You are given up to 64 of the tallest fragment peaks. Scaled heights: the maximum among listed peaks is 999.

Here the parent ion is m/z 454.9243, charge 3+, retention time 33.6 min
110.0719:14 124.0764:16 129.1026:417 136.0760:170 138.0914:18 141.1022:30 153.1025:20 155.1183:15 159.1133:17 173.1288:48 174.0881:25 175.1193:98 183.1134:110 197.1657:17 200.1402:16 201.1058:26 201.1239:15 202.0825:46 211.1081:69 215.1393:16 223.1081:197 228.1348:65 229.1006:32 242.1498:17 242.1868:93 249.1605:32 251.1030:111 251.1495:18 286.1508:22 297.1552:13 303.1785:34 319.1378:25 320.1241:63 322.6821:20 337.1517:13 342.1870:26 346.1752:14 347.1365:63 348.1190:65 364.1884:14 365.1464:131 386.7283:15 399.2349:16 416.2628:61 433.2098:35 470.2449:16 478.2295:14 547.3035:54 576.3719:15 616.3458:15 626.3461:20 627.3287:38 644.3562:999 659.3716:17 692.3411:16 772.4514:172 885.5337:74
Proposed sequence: INSYLKPMLQR, very high, 99%
Monoisotopic mass: 1361.7489 Da
Error: +1.6 ppm
Cleavages seen: 8 of 10
Measured neutral mass: 1361.751 Da
Order not fixed by the main ion series: I1-N2, S3-Y4
What each peak is: 175.1193 y1, 303.1785 y2, 416.2628 y3, 547.3035 y4, 644.3562 y5, 322.6821 y5++, 772.4514 y6, 386.7283 y6++, 885.5337 y7, 228.1348 b2, 478.2295 b4, 286.1508 y2-NH3, 399.2349 y3-NH3, 627.3287 y5-NH3, 211.1081 b2-NH3, 297.1552 b3-H2O, 200.1402 a2, 174.0881 internal NS-CO, 201.1058 internal PM-CO, 202.0825 internal NS, 223.1081 internal SY-CO, 229.1006 internal PM, 242.1498 internal LQ, 242.1868 internal LK, 251.1030 internal SY, 342.1870 internal PML, 346.1752 internal SYL-H2O, 347.1365 internal NSY-H2O, 364.1884 internal SYL, 365.1464 internal NSY, 470.2449 internal PMLQ, 136.0760 imm(Y)

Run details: The sample analysed here came from Homo sapiens. Dissociation method: HCD.